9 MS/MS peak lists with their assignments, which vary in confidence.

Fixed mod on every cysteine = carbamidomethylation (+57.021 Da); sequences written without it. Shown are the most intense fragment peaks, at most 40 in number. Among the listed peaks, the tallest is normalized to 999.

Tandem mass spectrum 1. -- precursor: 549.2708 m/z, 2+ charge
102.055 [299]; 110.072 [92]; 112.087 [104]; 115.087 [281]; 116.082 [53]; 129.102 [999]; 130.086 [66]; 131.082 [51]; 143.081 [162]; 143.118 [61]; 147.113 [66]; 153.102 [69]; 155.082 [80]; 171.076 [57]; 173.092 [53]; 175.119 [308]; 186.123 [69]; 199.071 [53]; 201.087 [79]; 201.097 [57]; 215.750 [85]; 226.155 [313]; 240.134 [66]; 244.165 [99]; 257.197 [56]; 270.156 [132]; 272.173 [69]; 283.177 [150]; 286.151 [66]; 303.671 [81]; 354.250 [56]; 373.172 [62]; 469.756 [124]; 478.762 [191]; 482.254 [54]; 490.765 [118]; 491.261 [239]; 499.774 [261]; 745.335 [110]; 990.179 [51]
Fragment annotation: none
Possible identities: not identified

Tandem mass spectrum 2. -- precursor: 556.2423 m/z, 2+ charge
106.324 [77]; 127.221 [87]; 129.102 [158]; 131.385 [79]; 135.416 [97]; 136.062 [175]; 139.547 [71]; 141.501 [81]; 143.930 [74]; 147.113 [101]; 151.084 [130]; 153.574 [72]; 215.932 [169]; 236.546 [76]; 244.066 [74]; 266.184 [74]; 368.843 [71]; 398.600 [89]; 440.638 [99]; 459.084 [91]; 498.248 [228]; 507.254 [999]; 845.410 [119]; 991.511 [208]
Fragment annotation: none
Possible identities: no reliable match

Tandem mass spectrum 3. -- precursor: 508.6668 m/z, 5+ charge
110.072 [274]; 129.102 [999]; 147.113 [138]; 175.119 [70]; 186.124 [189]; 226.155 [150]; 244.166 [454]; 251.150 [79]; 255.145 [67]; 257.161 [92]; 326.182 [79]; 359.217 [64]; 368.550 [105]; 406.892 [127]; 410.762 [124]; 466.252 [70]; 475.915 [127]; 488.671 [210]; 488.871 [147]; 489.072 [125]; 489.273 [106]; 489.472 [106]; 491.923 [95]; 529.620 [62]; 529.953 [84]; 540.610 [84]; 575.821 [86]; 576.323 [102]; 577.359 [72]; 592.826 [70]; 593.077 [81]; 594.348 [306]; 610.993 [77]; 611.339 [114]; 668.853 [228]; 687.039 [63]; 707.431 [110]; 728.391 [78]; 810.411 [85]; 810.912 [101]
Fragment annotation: none
Possible identities: no reliable match

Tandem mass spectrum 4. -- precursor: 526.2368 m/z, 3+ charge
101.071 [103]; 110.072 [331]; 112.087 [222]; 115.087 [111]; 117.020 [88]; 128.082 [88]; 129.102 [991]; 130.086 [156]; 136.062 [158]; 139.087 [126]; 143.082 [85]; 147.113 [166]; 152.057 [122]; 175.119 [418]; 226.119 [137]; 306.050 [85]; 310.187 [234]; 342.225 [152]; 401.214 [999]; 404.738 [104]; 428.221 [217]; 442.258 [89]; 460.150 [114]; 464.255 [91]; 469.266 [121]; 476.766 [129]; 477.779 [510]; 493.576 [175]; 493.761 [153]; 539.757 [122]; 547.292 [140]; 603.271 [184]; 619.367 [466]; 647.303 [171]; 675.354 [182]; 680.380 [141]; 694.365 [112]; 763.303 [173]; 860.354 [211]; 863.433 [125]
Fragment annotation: 175.119 y1; 401.214 y3; 603.271 y5; 763.303 y6; 860.354 y7; 342.225 b3; 647.303 y11-H3PO4 2+; 619.367 b6-H3PO4; 310.187 b6-H3PO4 2+; 539.757 b10-H3PO4 2+; 493.576 precursor-H3PO4 3+; 460.150 int(PCSD); 112.087 R-NH3 immonium
Possible identities:
1. GKRPPT[Phospho]PCSDPER | near certain
Calculated monoisotopic mass: 1575.6865 Da; Intensity explained: 43%; Source protein: HIRA-interacting protein 3 (HIRIP3, Q9BW71); Organism: Homo sapiens

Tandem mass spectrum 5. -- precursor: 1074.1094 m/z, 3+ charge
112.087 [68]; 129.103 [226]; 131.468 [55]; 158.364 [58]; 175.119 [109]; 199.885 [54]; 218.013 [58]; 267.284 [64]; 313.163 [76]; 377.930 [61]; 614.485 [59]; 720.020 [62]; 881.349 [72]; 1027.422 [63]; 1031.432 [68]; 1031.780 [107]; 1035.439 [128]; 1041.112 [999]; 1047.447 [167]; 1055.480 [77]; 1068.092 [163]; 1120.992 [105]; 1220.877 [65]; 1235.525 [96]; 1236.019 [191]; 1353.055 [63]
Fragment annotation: none
Possible identities: unidentified

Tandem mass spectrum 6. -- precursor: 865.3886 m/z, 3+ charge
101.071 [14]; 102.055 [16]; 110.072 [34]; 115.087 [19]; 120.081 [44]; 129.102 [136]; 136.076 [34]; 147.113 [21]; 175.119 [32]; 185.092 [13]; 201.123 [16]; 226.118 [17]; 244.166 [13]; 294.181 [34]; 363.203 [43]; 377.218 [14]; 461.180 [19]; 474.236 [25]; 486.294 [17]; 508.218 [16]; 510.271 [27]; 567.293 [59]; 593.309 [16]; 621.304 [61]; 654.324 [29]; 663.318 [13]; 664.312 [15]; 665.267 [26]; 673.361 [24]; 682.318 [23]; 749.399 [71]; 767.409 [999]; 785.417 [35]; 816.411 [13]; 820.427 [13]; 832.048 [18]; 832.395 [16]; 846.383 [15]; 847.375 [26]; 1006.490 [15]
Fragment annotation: none
Possible identities: not identified

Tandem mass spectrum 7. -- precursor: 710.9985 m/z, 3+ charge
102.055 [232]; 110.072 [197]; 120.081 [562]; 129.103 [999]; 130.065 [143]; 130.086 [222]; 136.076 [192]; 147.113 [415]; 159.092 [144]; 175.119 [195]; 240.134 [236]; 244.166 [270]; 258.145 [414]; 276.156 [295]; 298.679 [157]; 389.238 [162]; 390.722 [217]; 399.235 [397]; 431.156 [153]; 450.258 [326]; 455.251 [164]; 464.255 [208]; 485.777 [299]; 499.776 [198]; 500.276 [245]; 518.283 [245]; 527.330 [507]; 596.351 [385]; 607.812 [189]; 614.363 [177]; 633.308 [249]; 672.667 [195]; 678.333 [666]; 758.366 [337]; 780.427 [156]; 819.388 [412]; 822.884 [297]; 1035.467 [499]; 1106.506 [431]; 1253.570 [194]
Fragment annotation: 147.113 y1; 276.156 y2; 389.238 y3; 518.283 y4; 633.308 y5; 819.388 y6; 1035.467 y8; 1106.506 y9; 1253.570 y10; 399.235 b3; 527.330 b4; 129.103 y1-H2O; 130.086 y1-NH3; 258.145 y2-H2O; 130.065 y2-NH3 2+; 500.276 y4-H2O; 596.351 b5-H3PO4; 298.679 b5-H3PO4 2+; 780.427 b7-H3PO4; 390.722 b7-H3PO4 2+; 464.255 b8-H3PO4 2+; 499.776 b9-H3PO4 2+; 607.812 b11-H3PO4 2+; 758.366 b13-H3PO4 2+; 822.884 b14-H3PO4 2+; 678.333 precursor-H3PO4 3+; 431.156 int(EWD); 102.055 E immonium; 120.081 F immonium; 159.092 W immonium
Possible identities:
1. RLEKS[Phospho]PSFASEWDEIEK | likely
2. RLEKSPS[Phospho]FASEWDEIEK | long shot
Positional isomers that this scan does not fully resolve.
Source protein: Ankyrin repeat and SAM domain-containing protein 1A (ANKS1A, Q92625); Organism: Homo sapiens

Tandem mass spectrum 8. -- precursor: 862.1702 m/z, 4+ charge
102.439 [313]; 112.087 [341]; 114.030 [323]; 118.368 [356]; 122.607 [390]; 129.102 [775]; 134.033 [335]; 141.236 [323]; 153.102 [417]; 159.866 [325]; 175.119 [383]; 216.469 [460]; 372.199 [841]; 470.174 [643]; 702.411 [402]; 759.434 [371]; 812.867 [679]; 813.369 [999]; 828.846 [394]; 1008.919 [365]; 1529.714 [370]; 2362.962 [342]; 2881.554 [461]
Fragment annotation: none
Possible identities: unknown

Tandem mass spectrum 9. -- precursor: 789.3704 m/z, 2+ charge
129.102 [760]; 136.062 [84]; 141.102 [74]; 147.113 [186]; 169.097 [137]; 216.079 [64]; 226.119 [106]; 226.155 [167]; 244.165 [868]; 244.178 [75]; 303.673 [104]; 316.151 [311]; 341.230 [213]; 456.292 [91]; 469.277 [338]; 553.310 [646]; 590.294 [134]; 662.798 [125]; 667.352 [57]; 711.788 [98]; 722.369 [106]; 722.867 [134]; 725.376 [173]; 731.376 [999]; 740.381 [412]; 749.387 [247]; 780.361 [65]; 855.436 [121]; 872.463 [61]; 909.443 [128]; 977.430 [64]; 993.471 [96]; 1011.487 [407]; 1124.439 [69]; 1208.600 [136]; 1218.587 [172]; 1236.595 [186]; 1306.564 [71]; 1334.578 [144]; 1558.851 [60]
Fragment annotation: none
Possible identities: not identified

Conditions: The sample under study is from Homo sapiens. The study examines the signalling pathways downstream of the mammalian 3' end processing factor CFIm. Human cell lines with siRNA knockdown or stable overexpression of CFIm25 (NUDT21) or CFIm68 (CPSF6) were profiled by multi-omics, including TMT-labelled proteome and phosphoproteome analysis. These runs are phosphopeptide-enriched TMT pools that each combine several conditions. MS instrument: Q Exactive HF.